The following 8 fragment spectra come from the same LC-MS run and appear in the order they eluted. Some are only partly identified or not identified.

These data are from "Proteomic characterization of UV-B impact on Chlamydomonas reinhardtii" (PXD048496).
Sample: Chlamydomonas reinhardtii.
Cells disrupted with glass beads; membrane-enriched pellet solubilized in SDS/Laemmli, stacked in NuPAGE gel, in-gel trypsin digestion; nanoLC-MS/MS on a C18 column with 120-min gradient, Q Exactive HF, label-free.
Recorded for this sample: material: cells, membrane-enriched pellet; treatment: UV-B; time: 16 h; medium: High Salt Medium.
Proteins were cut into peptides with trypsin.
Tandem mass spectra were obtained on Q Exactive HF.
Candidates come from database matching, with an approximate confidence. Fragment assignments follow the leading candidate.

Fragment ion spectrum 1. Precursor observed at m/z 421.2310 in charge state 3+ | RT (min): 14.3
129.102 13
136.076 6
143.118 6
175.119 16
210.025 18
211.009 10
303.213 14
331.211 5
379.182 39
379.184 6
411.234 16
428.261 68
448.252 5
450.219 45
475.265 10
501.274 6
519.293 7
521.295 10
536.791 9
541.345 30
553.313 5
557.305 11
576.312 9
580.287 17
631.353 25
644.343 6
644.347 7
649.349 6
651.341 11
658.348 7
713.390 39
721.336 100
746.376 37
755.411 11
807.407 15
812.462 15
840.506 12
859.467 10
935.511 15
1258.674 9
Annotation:
y1 175.12
y3 331.21
y4 428.26
y5 541.35
y7 713.39
y8 812.46
b3 379.18
b4 450.22
b7 721.34
y4-NH3 411.23
Putative peptide: (+27.99)-RGHAVGDIPGVR
Confidence: 0.85
Organism: Chlamydomonas reinhardtii; Precursor neutral mass: 1260.671 Da

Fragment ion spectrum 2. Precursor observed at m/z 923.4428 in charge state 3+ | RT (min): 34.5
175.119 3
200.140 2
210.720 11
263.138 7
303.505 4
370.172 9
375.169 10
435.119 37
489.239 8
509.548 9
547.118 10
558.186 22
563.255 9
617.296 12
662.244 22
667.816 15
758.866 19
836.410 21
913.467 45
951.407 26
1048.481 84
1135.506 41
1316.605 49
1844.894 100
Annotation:
y9 836.41
y10 951.41
y11 1048.48
y12 1135.51
b3 370.17
b11^2 617.30
b12^2 667.82
b12-H2O 1316.61
b14-H2O^2 758.87
int. YV 263.14
Putative peptide: (+27.99)-NNLVGHHGYVNTVTVSPDGSLC(+57.02)ASGGK
Confidence: 0.30
Precursor neutral mass: 2767.307 Da

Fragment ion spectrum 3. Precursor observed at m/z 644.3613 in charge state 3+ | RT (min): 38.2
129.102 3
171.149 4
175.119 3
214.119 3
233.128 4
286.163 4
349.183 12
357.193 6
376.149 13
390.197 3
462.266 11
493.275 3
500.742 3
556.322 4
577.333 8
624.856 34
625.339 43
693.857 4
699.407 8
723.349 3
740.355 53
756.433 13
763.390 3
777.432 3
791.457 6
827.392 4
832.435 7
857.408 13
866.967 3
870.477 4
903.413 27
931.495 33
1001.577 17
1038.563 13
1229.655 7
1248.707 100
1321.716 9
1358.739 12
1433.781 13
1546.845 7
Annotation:
y1 175.12
y6 699.41
y7 756.43
y10 1038.56
y12 1248.71
y12^2 624.86
y14 1433.78
y15 1546.85
y17^2 866.97
y9-H2O^2 462.27
y13-H2O 1358.74
b8-NH3 763.39
b18-NH3^2 870.48
a2 171.15
int. NV 214.12
int. PID(-18.01)GK 493.28
Putative peptide: VVDALGQPID(-18.01)GKGPLTNVR
Confidence: 0.35
Precursor neutral mass: 1930.062 Da

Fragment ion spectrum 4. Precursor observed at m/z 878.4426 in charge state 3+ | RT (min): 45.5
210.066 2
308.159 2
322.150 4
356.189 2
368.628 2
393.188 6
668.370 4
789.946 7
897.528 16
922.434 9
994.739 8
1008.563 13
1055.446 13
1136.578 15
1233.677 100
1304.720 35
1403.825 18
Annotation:
y10 897.53
y16^2 789.95
b3 322.15
b4 393.19
b11 1055.45
Putative peptide: (+27.99)-GVHAMGGM(+15.99)AAQIPIKDDPAANAAALAK
Confidence: 0.20
Not ruled out: (+27.99)-GVHAM(+15.99)GGMAAQIPIKDDPAANAAALAK, 0.20
Precursor neutral mass: 2632.306 Da

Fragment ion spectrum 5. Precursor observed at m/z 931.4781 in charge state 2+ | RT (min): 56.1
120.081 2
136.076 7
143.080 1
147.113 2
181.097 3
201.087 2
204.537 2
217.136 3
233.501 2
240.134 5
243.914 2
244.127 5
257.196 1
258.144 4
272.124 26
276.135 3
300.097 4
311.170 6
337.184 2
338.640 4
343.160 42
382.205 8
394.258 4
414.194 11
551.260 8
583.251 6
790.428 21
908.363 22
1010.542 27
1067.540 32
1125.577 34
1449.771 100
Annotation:
y1 147.11
y11 1067.54
b2 201.09
b3 272.12
b4 343.16
b5 414.19
a3 244.13
int. AAP 240.13
int. AAAP 311.17
int. PAAAA 382.21
Imm-F 120.08
Imm-Y 136.08
Putative peptide: (+27.99)-TAAAAPAAAAGGYSGPAFAIK
Confidence: 0.40
Precursor neutral mass: 1860.942 Da

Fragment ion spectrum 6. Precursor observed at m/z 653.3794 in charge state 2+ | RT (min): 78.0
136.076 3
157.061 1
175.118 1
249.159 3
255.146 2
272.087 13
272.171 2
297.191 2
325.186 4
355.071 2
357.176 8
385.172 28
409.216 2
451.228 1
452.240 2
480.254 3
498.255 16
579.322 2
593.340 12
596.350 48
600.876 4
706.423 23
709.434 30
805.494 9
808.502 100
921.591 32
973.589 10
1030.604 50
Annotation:
y1 175.12
y2 272.17
y6 596.35
y7 709.43
y8 808.50
y9 921.59
b2 157.06
b3 272.09
b4 385.17
b5 498.26
y2-NH3 255.15
a4 357.18
int. PAGV 325.19
Putative peptide: (+27.99)-GADLIVIPAGVPR
Confidence: 0.85
Organism: Chlamydomonas reinhardtii; Precursor neutral mass: 1304.744 Da

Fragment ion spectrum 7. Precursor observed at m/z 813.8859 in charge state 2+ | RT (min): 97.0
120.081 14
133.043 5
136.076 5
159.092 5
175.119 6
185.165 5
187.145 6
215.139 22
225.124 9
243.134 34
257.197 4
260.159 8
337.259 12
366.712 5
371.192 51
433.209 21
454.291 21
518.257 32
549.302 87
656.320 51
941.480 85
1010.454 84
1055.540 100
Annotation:
y5 549.30
y8 1010.45
b2 243.13
b3 371.19
b4 518.26
b2-H2O 225.12
a2 215.14
Imm-F 120.08
Imm-C(cam) 133.04
Imm-W 159.09
Putative peptide: (+27.99)-TIQFVDWC(+57.02)PTGFK
Confidence: 0.40
Precursor neutral mass: 1625.757 Da

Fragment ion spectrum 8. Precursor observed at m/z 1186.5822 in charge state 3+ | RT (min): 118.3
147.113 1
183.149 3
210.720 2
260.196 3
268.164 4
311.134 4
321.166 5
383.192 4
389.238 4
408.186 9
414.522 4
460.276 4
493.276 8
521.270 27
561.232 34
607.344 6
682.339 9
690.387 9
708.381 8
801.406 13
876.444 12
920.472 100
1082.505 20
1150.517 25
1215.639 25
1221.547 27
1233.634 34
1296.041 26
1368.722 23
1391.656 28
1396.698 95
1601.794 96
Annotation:
y1 147.11
y2 260.20
y3 389.24
y4 460.28
y5 607.34
y6 708.38
y8 920.47
y10 1150.52
y11 1221.55
y13 1391.66
y15 1601.79
y15^2 801.41
b4 311.13
b5 408.19
b6 521.27
b13 1233.63
b14 1396.70
y6-H2O 690.39
b13-H2O 1215.64
a6 493.28
int. GPL 268.16
int. DPLG 383.19
Putative peptide: VN(-17.03)GGPLGEGLDKLYPGGSFDPLGLADDPDTFAELK
Confidence: 0.35
Precursor neutral mass: 3556.725 Da